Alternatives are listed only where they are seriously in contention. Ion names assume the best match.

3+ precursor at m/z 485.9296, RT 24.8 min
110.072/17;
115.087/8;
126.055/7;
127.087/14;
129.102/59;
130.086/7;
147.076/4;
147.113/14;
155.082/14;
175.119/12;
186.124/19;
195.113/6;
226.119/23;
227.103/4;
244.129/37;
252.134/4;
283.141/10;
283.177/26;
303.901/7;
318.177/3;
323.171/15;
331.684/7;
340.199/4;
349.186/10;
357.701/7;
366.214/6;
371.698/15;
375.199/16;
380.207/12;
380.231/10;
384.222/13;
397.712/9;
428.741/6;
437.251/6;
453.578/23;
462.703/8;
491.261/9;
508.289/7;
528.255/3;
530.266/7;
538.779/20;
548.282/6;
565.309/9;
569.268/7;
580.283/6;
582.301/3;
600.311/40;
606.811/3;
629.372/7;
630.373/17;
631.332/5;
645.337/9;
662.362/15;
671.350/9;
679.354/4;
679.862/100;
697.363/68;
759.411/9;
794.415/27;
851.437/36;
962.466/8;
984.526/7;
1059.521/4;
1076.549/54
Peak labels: PG-28 internal at 127.087 | y1-18 at 129.102 | y1-17 at 130.086 | y1 at 147.113 | PG internal at 155.082 | GK internal at 186.124 | b2 at 195.113 | PQ internal at 226.119 | y2-17 at 244.129 | b3 at 252.134 | PQG internal at 283.141 | PGK internal at 283.177 | y3 at 318.177 | b7-17^2 at 323.171 | b7^2 at 331.684 | y7^2 at 349.186 | b8-17^2 at 371.698 | y4 at 375.199 | b8^2 at 380.207 | b4 at 380.231 | y8^2 at 397.712 | b9^2 at 428.741 | y14^3 at 453.578 | PGKPQ internal at 508.289 | y11-17^2 at 530.266 | y11^2 at 538.779 | PGKPQG internal at 565.309 | y6 at 600.311 | y13^2 at 631.332 | b7-17 at 645.337 | b7 at 662.362 | y14-17^2 at 671.350 | y14^2 at 679.862 | y7 at 697.363 | b8 at 759.411 | y8 at 794.415 | y9 at 851.437 | y10-17 at 962.466 | y11-17 at 1059.521 | y11 at 1076.549
Peptide candidates:
1. PPGKPQGPPPQGGNK: almost certain, 99%
Mods: none; Chemical formula: C64H102N20O19; Precursor mass error: +2.7 ppm; Explained intensity: 82%; Order not fixed by the main ion series: P5-Q6, P10-Q11, G13-N14

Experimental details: Derived from Homo sapiens. Recorded for this sample: material: stimulated saliva; extract: LysC and trypsin digest; method: nano-LC C18 reversed phase, Q Exactive HF, top12 DDA HCD. Fragmented using HCD.